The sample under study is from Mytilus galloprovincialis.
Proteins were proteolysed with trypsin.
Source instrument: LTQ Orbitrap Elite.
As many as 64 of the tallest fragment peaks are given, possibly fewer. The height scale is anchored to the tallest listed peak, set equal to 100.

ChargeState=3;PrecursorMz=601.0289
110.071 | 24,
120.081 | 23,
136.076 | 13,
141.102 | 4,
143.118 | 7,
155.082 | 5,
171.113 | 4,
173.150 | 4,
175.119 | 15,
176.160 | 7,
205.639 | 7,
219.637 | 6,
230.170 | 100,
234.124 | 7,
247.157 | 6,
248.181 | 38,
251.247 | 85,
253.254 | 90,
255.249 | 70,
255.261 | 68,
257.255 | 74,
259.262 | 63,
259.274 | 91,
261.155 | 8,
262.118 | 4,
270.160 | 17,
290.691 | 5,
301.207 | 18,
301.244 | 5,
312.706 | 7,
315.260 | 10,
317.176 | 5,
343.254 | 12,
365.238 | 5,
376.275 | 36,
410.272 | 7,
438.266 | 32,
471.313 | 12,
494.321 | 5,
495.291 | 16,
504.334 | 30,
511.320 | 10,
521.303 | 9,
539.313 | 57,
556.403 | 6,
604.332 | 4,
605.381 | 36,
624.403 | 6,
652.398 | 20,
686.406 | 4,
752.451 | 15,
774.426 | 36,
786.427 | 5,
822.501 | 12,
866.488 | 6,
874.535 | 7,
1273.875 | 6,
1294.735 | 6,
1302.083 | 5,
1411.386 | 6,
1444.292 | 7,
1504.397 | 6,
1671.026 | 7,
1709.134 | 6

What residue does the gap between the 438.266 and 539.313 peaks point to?
Observed difference: 101.047. Matching residue: threonine (T). Residue mass: 101.048.

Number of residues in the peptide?
Number of residues: 12.

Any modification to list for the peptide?
Affirmative: a TMT 6/10/11-plex tag on the N-terminus and a TMT 6/10/11-plex tag on K12.

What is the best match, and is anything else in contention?
(tmt)-AHTIIGINFTQK(tmt) (secure)

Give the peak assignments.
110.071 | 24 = immonium H,
120.081 | 23 = immonium F,
136.076 | 13 = ?,
141.102 | 4 = ?,
143.118 | 7 = ?,
155.082 | 5 = ?,
171.113 | 4 = ?,
173.150 | 4 = ?,
175.119 | 15 = ?,
176.160 | 7 = ?,
205.639 | 7 = ?,
219.637 | 6 = b(2)²⁺,
230.170 | 100 = cleaved tag,
234.124 | 7 = ?,
247.157 | 6 = ?,
248.181 | 38 = ?,
251.247 | 85 = ?,
253.254 | 90 = ?,
255.249 | 70 = ?,
255.261 | 68 = ?,
257.255 | 74 = ?,
259.262 | 63 = ?,
259.274 | 91 = ?,
261.155 | 8 = b(3)-H2O²⁺,
262.118 | 4 = ?,
270.160 | 17 = b(3)²⁺,
290.691 | 5 = ?,
301.207 | 18 = b(1),
301.244 | 5 = ?,
312.706 | 7 = ?,
315.260 | 10 = ?,
317.176 | 5 = ?,
343.254 | 12 = ?,
365.238 | 5 = ?,
376.275 | 36 = y(1),
410.272 | 7 = a(2),
438.266 | 32 = b(2),
471.313 | 12 = ?,
494.321 | 5 = ?,
495.291 | 16 = ?,
504.334 | 30 = y(2),
511.320 | 10 = a(3),
521.303 | 9 = b(3)-H2O,
539.313 | 57 = b(3),
556.403 | 6 = ?,
604.332 | 4 = ?,
605.381 | 36 = y(3),
624.403 | 6 = a(4),
652.398 | 20 = b(4),
686.406 | 4 = ?,
752.451 | 15 = y(4),
774.426 | 36 = ?,
786.427 | 5 = ?,
822.501 | 12 = b(6),
866.488 | 6 = y(5),
874.535 | 7 = ?,
1273.875 | 6 = ?,
1294.735 | 6 = ?,
1302.083 | 5 = ?,
1411.386 | 6 = ?,
1444.292 | 7 = ?,
1504.397 | 6 = ?,
1671.026 | 7 = ?,
1709.134 | 6 = ?

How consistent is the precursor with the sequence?
Calc. m/z 601.0294, error -0.8 ppm.

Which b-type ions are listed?
b1, b2, b3, b4 and b6.